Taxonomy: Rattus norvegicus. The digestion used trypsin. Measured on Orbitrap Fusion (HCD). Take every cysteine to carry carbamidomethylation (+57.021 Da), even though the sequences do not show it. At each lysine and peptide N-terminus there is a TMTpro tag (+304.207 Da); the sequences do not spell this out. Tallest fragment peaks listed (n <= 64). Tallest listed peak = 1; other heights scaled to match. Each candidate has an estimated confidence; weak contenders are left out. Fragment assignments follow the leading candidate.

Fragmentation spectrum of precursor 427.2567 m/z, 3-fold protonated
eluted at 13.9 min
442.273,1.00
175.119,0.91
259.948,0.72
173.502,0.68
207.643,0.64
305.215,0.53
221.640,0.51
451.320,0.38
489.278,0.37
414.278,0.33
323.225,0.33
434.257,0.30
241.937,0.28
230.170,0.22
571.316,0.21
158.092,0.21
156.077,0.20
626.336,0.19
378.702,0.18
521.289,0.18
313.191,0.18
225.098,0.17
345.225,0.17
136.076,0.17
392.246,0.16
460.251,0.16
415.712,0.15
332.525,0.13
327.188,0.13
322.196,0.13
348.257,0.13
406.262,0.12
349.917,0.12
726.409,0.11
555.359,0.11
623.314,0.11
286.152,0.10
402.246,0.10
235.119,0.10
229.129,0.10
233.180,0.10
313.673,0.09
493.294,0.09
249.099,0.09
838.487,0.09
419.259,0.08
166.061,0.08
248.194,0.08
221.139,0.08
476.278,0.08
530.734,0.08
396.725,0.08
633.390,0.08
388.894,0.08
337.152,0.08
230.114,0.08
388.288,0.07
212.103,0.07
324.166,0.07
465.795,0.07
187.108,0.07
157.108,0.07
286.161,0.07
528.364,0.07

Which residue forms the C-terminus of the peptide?
R (arginine).

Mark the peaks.
y1 = 175.12; y3 = 402.25; y4 = 489.28; y5 = 626.34; y5²⁺ = 313.67; y7 = 838.49; b1 = 442.27; b1²⁺ = 221.64; b2 = 555.36; y1-H2O = 157.11; y1-NH3 = 158.09; y2-NH3 = 286.15; a1 = 414.28; int. VHS = 324.17; intact tag = 305.22

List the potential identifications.
HLVHSVQR - firm

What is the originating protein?
Disks large-associated protein 4 (Dlgap4, P97839), residues 141 to 148.

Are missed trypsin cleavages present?
It has none.

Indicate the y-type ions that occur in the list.
y1, y3, y4, y5 and y7.

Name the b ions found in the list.
b1 and b2.